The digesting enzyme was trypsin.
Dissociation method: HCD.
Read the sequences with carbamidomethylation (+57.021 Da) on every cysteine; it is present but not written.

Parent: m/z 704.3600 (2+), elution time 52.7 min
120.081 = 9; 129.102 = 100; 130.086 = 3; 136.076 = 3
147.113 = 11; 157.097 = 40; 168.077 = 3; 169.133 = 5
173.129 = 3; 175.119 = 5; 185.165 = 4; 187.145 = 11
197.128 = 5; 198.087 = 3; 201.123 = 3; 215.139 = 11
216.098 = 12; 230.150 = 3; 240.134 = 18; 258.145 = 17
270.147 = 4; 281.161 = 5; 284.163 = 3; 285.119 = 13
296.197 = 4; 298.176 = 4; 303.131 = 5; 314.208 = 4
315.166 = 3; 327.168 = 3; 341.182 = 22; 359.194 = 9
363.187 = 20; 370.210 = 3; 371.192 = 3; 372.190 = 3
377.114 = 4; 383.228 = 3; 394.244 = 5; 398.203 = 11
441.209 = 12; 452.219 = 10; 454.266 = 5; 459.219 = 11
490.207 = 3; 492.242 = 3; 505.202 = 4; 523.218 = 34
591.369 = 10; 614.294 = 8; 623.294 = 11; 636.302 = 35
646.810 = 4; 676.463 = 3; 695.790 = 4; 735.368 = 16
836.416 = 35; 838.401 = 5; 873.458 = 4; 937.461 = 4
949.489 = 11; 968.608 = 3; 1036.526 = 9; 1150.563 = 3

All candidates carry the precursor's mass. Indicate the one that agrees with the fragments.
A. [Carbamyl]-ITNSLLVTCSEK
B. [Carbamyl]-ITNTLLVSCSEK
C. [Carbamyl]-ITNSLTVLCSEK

Candidate C, [Carbamyl]-ITNSLTVLCSEK.

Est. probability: 99%
Assigned peaks:
147.113 → y1
363.187 → y3
523.218 → y4
636.302 → y5
735.368 → y6
836.416 → y7
949.489 → y8
1036.526 → y9
1150.563 → y10
157.097 → b1
258.145 → b2
372.190 → b3
459.219 → b4
130.086 → y1-NH3
505.202 → y4-H2O
240.134 → b2-H2O
441.209 → b4-H2O
129.102 → a1
230.150 → a2
173.129 → int. SL-CO
187.145 → int. LT-CO
197.128 → int. LT-H2O
198.087 → int. TN-H2O
201.123 → int. SL
215.139 → int. LT
216.098 → int. TN
285.119 → int. TNS-H2O
296.197 → int. LTV-H2O
303.131 → int. TNS
314.208 → int. LTV
315.166 → int. NSL
377.114 → int. CSE